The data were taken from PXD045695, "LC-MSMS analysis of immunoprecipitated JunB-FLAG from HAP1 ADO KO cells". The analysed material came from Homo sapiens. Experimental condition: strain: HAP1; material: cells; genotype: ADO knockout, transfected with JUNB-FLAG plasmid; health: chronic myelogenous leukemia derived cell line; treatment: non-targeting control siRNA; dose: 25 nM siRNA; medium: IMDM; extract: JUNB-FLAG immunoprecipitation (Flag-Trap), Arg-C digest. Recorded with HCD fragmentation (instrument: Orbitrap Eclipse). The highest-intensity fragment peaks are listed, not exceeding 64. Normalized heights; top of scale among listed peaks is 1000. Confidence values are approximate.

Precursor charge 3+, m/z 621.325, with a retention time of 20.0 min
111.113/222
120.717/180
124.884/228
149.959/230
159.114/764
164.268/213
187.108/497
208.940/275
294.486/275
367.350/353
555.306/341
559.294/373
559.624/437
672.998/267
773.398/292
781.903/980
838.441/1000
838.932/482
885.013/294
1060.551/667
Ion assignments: 1060.551 (y11), 781.903 (y16++), 838.441 (y17++), 559.294 (y17+++), 187.108 (b2), 159.114 (a2), 559.624 (y17+++ isotope)
Interpretation: SVLGTDTKPGSKAGSSVDR
Confidence: tentative
Precursor neutral mass: 1860.953 Da